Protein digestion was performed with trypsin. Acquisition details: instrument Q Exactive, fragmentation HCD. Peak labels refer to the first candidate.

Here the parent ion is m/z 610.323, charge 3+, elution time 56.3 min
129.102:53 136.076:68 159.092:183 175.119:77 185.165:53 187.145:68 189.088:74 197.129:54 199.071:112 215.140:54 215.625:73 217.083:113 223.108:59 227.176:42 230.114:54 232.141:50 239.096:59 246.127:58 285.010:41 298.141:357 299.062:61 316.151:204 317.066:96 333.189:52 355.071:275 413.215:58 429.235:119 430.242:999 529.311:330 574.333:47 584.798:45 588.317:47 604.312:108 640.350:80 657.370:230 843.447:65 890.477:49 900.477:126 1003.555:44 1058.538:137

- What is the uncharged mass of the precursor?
  Neutral mass = 3 × (m/z − 1.00728) = 1827.947 Da.

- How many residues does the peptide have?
  17 residues.

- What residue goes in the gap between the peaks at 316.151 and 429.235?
  Spacing 113.084 -> leucine or isoleucine (L/I), residue mass 113.084.

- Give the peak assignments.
  175.119 = y1 +R | 232.141 = y2 +G | 333.189 = y3 +T | 430.242 = y4 +P | 215.625 = y4 2+ | 529.311 = y5 +V | 657.370 = y6 +Q | 843.447 = y7 +W | 900.477 = y8 +G | 1058.538 = y10 +GT | 217.083 = b2 +DT | 316.151 = b3 +V | 429.235 = b4 +I | 413.215 = y4-NH3 | 584.798 = y11-H2O 2+ | 199.071 = b2-H2O | 298.141 = b3-H2O | 189.088 = a2 | 187.145 = int LT-CO | 197.129 = int VP | 215.140 = int LT | 227.176 = int IL | 230.114 = int TQ | 159.092 = Imm-W

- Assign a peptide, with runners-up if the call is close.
  DTVILTQGTGWQVPTGR - 99%

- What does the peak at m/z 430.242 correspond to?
  The signal at m/z 430.242 is annotated y4: the last 4 residues (PTGR), charge 1+.

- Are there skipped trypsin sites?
  Missed cleavages: none.

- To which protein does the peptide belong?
  Peroxidase 71 (PER71, Q43387, Arabidopsis thaliana), residues 136 to 152; it is shared, with other genes numbering 1.